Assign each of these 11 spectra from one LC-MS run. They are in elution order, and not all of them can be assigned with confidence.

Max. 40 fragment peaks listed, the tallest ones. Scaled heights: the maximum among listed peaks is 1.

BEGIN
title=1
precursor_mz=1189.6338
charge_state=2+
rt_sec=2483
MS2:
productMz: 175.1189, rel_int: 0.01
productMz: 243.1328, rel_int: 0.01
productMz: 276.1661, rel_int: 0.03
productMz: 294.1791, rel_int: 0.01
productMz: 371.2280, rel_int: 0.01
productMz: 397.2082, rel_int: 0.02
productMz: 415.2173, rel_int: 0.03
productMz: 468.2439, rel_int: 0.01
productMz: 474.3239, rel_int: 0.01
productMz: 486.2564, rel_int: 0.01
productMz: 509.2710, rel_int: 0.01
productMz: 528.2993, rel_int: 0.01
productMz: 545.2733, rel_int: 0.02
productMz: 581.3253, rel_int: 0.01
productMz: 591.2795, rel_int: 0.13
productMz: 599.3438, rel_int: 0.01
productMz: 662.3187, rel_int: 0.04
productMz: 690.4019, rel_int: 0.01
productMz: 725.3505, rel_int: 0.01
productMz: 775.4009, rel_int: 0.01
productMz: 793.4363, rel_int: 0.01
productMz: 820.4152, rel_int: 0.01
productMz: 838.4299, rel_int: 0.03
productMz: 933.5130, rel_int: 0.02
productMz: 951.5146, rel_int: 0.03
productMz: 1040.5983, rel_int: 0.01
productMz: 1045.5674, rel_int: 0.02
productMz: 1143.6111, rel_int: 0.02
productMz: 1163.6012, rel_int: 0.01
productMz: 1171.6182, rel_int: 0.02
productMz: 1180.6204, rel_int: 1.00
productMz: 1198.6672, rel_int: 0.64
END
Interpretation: none found

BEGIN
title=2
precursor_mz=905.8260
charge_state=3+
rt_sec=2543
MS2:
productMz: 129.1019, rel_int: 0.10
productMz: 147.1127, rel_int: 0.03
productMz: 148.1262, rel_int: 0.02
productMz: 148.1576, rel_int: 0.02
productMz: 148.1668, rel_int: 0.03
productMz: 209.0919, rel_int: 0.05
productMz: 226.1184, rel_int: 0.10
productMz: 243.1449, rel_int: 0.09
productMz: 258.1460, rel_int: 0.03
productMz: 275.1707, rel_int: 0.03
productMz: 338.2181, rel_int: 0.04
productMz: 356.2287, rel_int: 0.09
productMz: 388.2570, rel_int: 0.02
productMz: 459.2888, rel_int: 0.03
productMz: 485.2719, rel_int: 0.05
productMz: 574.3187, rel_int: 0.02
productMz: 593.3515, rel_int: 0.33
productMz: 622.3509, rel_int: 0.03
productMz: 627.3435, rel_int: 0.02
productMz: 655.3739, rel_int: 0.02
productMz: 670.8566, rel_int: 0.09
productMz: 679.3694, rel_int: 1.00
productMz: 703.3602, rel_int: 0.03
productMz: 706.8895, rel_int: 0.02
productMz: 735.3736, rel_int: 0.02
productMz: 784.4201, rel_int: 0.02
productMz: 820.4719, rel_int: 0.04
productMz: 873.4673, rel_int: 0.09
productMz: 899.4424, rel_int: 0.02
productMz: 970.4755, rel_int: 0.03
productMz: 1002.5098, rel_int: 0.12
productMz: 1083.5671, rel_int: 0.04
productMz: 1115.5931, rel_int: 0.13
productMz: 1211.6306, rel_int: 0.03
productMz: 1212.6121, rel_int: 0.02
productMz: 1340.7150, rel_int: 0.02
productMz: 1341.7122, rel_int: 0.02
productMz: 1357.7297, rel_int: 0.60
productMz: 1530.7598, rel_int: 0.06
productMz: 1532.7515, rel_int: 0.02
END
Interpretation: no peptide assigned

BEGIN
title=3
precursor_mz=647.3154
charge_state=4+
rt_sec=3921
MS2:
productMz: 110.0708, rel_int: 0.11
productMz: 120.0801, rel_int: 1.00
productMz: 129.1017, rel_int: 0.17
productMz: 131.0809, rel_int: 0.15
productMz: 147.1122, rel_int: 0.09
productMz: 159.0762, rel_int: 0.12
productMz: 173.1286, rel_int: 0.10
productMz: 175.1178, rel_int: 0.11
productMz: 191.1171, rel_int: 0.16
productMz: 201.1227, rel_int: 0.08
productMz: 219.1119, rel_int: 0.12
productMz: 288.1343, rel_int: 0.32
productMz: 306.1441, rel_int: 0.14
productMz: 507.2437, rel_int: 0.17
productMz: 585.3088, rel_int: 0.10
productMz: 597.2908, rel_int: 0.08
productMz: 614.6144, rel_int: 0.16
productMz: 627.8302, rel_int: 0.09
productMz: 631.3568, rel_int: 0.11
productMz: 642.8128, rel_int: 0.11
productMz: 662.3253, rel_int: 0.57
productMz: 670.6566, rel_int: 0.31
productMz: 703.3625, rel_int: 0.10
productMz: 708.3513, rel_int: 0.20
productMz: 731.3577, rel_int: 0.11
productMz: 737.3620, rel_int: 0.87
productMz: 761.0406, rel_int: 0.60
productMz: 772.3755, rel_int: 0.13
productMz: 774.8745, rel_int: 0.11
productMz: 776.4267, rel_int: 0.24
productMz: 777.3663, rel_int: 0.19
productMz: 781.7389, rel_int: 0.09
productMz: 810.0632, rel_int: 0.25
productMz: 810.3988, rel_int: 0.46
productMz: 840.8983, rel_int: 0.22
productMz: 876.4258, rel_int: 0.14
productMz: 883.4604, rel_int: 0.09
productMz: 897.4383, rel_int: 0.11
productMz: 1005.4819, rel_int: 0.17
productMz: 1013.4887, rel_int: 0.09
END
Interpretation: TFSQLSELHC[+71.0371]DKLHVDPENFR
ID confidence: good, 90%
Matched peaks:
110.0708,imm H
120.0801,imm F
173.1286,internal LS-CO
175.1178,y1
201.1227,internal LS
507.2437,y8 2+
627.8302,y10 2+
642.8128,parent-H2O 4+
662.3253,y5
670.6566,y16 3+
708.3513,y17 3+
772.3755,y12 2+
777.3663,y6
840.8983,y13 2+
876.4258,y7
897.4383,y14 2+
1005.4819,y16 2+
1013.4887,y8

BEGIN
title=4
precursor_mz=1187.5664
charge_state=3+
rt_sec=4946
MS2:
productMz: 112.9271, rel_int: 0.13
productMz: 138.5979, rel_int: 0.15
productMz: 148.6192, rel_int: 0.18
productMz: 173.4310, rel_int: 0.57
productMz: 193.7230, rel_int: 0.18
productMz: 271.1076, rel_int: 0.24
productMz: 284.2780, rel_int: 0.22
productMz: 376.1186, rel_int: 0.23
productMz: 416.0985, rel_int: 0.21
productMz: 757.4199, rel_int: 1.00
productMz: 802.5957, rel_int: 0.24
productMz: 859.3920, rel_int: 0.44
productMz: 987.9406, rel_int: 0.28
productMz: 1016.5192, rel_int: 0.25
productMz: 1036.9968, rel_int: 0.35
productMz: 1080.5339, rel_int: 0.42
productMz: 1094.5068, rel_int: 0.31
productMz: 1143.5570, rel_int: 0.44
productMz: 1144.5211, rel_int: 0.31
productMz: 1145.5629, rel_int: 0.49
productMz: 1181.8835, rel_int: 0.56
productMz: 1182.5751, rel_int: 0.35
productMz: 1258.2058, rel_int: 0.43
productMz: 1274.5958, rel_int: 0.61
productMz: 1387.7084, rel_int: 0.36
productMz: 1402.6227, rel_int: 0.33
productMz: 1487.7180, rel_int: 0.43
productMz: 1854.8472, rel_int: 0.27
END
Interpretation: KNHEEEMKEFSSQLAGQVNVEMDAAPGVDLTR picked at isotope +1
ID confidence: tentative, 55%
Could also be: anything else (tentative, 45%)
Matched peaks:
376.1186,internal EMD
757.4199,y7
859.3920,b14 2+
1036.9968,b18 2+
1143.5570,b20 2+
1145.5629,y11
1274.5958,y12
1487.7180,y14

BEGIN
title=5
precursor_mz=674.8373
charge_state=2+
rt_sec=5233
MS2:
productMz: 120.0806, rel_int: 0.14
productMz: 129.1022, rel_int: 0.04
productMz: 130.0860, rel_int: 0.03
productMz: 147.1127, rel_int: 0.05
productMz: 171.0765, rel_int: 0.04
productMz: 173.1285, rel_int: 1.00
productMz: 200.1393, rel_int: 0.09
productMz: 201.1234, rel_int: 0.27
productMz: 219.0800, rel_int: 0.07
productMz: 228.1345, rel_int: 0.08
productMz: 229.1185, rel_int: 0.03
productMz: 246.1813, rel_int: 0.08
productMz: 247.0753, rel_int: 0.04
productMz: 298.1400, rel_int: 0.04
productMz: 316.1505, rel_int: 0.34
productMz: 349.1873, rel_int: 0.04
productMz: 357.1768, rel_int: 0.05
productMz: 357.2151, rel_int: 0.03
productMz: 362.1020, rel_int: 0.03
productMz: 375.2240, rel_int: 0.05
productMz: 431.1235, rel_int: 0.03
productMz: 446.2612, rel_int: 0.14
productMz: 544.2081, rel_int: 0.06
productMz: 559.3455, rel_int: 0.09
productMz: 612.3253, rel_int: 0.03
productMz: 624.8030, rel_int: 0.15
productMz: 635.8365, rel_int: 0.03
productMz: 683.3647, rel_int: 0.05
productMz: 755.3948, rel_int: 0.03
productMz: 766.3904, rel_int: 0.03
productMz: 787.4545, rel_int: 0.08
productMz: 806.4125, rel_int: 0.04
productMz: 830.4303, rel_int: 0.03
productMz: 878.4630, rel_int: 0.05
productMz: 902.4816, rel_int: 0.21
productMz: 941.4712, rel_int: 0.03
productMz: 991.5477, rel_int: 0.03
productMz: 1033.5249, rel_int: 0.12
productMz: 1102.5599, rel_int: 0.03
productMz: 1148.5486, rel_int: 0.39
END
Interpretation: SLDMDS[Formyl]IIAEVK
ID confidence: good, 90%
PTMs: formylation on S6
Molecular formula: C57H97N13O22S
Matched intensity: 77%
Backbone bonds with an ion: 9 of 11
Matched peaks:
129.1022,y1-H2O
130.0860,y1-NH3
147.1127,y1
173.1285,a2
201.1234,b2
219.0800,internal DM-CO
229.1185,internal LD
246.1813,y2
247.0753,internal DM
298.1400,b3-H2O
316.1505,b3
357.2151,y3-H2O
362.1020,internal DMD
375.2240,y3
446.2612,y4
544.2081,b5-H2O
559.3455,y5
787.4545,y7
902.4816,y8
1033.5249,y9
1148.5486,y10

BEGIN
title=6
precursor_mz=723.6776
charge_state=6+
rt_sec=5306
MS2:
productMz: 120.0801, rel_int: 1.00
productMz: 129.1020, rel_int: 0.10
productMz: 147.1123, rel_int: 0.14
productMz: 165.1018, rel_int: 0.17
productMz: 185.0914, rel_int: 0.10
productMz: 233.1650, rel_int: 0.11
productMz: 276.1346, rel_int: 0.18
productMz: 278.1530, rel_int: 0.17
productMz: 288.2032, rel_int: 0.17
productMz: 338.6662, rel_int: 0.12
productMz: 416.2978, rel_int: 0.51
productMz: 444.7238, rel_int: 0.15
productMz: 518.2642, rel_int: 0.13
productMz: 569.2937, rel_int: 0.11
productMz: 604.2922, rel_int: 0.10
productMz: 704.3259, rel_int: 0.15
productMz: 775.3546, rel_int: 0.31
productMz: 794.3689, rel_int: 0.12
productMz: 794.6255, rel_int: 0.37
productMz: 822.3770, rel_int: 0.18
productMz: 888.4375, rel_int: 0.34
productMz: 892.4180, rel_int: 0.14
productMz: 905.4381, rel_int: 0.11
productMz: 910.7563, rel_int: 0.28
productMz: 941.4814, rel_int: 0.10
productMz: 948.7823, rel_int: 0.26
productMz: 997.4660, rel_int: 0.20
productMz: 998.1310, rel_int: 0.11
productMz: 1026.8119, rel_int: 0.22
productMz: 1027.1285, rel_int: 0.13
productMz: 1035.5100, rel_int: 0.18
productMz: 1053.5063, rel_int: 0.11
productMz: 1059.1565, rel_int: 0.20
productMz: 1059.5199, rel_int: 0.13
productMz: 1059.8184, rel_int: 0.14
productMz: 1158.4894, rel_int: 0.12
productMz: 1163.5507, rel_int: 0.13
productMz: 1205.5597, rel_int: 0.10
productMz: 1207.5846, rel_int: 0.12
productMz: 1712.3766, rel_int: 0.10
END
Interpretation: FRC[+71.0371]PEALFQPSFLGMESC[+71.0371]GIHETTFNSIMKC[+71.0371]DVDIR picked at isotope +2
ID confidence: tentative, 60%
Could also be: anything else (tentative, 40%)
Matched peaks:
120.0801,imm F
288.2032,y2
444.7238,b7 2+
518.2642,b8 2+
704.3259,b5
775.3546,b6
888.4375,b7
997.4660,b17-H2O 2+
1035.5100,b8
1163.5507,b9

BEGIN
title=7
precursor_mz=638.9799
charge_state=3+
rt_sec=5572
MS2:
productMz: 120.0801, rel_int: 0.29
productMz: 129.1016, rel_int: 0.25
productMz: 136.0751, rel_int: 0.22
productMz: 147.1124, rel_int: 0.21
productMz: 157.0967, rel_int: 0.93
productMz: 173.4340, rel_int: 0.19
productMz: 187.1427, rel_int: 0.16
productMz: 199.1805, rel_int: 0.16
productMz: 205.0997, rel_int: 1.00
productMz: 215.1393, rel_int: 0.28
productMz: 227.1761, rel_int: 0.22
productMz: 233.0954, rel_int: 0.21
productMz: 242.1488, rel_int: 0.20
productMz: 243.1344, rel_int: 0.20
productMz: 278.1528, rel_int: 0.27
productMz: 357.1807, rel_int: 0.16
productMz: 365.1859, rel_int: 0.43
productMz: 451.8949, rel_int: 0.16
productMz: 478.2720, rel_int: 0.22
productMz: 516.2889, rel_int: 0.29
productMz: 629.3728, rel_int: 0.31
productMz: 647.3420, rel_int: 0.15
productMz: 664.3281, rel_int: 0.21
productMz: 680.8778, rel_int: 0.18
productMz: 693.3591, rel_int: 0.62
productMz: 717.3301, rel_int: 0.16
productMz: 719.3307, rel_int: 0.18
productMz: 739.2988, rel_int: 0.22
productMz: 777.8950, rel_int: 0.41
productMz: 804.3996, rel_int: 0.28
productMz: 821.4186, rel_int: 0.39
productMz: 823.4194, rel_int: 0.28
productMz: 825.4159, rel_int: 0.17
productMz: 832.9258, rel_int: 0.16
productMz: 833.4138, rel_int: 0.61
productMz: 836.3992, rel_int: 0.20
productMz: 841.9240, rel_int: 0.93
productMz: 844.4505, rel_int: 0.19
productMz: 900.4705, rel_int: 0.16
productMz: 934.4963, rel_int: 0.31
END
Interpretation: TMQNLEIELQSQLSMK with a sodium ion in place of a proton (+21.982 Da) (unlocalised)
ID confidence: good, 90%
Matched peaks:
129.1016,y1-H2O
147.1124,y1
205.0997,a2
215.1393,internal IE-CO
233.0954,b2
242.1488,internal LQ
243.1344,internal IE
278.1528,y2
365.1859,y3
478.2720,y4
664.3281,y11 2+
693.3591,y6
739.2988,b6
777.8950,y13 2+
804.3996,y7-NH3
821.4186,y7
832.9258,y14-H2O 2+
833.4138,y14-NH3 2+
841.9240,y14 2+
934.4963,y8

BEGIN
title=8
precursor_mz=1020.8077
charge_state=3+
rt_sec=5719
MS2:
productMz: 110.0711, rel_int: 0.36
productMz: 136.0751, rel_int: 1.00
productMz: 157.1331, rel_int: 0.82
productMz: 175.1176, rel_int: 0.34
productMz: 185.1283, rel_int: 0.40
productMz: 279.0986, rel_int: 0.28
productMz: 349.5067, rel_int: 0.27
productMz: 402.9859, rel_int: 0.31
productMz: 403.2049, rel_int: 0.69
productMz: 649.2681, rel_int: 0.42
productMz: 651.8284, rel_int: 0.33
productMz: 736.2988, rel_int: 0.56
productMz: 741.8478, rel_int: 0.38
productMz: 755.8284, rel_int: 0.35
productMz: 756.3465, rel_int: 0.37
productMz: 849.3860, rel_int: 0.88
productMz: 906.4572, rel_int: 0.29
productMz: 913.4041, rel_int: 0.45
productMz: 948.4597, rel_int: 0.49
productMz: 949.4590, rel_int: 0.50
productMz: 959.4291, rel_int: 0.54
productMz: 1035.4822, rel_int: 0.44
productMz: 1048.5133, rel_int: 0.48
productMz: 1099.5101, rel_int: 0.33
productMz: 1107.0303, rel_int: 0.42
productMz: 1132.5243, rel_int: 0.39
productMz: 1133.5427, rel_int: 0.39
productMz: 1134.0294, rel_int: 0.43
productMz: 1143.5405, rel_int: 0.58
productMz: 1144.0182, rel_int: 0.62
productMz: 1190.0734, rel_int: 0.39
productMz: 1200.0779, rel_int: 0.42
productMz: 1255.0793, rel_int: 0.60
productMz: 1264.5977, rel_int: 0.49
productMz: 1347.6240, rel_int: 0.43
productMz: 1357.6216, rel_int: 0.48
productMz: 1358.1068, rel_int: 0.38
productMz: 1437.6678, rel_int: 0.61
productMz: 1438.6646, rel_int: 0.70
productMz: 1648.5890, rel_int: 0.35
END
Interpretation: no reliable match

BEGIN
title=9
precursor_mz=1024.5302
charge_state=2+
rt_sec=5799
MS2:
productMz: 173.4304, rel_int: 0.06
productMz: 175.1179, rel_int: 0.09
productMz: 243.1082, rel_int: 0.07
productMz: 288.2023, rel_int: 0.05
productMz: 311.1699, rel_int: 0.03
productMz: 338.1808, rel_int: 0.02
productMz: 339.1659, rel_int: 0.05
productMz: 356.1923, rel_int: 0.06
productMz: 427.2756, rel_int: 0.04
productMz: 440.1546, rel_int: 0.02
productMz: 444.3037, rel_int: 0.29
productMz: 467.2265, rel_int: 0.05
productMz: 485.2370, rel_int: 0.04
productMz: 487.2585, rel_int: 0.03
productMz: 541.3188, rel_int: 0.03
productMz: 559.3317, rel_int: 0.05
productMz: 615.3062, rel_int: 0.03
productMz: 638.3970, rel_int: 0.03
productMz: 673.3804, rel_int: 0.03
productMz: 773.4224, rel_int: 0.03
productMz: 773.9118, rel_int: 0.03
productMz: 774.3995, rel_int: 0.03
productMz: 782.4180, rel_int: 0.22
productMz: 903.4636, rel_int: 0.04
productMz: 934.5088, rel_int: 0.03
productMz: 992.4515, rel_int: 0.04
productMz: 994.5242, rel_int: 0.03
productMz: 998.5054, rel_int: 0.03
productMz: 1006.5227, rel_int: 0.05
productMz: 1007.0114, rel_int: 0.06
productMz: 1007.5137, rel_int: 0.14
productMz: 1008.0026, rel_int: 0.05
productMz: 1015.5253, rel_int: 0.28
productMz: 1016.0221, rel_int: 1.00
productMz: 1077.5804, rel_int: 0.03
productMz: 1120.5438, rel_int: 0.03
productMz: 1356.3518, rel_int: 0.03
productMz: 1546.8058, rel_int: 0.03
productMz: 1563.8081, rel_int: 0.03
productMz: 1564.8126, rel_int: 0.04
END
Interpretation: QNLEPLFEQYINN[Deamidated]LRR
ID confidence: firm, 98%
PTMs: deamidation on N13
Molecular formula: C91H142N26O28
Matched intensity: 76%
Backbone bonds with an ion: 8 of 15
Matched peaks:
175.1179,y1
243.1082,b2
338.1808,b3-H2O
339.1659,b3-NH3
356.1923,b3
427.2756,y3-NH3
444.3037,y3
467.2265,b4-H2O
485.2370,b4
487.2585,internal EPLF
541.3188,y4-H2O
559.3317,y4
673.3804,y5
773.9118,y12-NH3 2+
782.4180,y12 2+
1015.5253,parent-H2O 2+
1016.0221,parent-NH3 2+
1077.5804,y8
1546.8058,y12-NH3
1563.8081,y12
1564.8126,y12 M+1

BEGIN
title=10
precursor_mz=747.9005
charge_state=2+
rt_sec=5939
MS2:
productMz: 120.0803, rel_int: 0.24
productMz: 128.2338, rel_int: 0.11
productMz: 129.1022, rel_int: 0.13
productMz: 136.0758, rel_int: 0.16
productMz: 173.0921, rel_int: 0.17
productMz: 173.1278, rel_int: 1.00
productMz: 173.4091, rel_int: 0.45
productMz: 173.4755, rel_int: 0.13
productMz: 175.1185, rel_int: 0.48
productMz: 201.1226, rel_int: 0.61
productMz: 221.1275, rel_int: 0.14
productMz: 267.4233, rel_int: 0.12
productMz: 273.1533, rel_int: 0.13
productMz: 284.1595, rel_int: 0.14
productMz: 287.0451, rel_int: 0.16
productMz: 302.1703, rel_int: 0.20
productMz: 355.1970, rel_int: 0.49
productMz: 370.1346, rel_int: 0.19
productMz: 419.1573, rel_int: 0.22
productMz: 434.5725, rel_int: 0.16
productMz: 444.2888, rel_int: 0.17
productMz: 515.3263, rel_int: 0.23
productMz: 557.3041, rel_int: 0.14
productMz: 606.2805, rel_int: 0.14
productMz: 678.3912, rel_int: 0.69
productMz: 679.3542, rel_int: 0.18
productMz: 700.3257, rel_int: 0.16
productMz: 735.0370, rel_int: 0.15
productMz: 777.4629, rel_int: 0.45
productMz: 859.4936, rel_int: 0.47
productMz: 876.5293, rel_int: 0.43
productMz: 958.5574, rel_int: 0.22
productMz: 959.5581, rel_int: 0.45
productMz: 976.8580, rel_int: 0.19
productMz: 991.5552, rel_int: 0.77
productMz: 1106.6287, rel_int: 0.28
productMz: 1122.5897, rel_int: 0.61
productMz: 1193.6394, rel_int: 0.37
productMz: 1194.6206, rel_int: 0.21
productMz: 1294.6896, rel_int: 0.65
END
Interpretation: TVTAMDVVYALK[Formyl]R
ID confidence: good, 90%
PTMs: formylation on K12
Molecular formula: C66H111N17O20S
Matched intensity: 68%
Backbone bonds with an ion: 10 of 12
Matched peaks:
136.0758,imm Y
173.0921,internal TA
173.1278,a2
175.1185,y1
201.1226,b2
284.1595,b3-H2O
302.1703,b3
355.1970,b4-H2O
419.1573,internal TAMD
444.2888,y3
515.3263,y4
678.3912,y5
700.3257,b7-H2O
777.4629,y6
859.4936,y7-NH3
876.5293,y7
991.5552,y8
1122.5897,y9
1193.6394,y10
1294.6896,y11

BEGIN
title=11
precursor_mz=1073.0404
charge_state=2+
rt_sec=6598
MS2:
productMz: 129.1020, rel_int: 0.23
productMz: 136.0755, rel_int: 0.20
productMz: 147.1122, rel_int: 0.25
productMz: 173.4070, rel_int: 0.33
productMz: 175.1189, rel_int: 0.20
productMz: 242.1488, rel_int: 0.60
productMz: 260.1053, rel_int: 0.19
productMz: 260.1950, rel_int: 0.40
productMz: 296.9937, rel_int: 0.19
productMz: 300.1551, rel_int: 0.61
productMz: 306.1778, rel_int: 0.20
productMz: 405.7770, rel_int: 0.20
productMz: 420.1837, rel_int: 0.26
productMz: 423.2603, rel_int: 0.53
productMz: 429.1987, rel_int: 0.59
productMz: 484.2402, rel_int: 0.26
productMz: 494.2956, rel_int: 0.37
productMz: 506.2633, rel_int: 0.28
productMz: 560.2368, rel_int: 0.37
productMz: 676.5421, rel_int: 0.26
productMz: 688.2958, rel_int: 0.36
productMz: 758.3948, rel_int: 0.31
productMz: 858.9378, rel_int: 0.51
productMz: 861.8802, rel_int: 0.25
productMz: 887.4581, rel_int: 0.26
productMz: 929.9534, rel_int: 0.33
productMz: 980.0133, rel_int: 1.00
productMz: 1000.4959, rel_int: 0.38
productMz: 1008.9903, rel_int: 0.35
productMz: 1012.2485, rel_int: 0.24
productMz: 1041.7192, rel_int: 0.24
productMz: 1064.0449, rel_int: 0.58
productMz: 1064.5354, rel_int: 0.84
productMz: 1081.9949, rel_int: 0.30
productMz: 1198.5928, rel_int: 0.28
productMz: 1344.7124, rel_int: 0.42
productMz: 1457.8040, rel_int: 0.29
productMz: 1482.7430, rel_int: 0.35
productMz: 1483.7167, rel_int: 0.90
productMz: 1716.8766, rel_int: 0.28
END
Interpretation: ADLEMQIESLKEELAYLK and a sodium ion in place of a proton (+21.982 Da), position not fixed by the fragments
ID confidence: good, 90%
Matched peaks:
129.1020,y1-H2O
136.0755,imm Y
147.1122,y1
242.1488,internal QI
260.1053,internal MQ
260.1950,y2
300.1551,b3
423.2603,y3
429.1987,b4
494.2956,y4
560.2368,b5
688.2958,b6
758.3948,y6
858.9378,y14 2+
887.4581,y7
980.0133,y16 2+
1064.0449,parent-H2O 2+
1064.5354,parent-NH3 2+
1344.7124,y11
1457.8040,y12
1716.8766,y14

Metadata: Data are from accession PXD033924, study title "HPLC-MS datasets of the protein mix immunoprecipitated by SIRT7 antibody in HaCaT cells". Organism(s): Homo sapiens. Conditions of this sample: strain: HaCaT; material: keratinocyte cell lysate; medium: DMEM with 10% fetal bovine serum. Digestion enzyme: trypsin. Tandem mass spectra were obtained on Orbitrap Fusion by means of HCD fragmentation.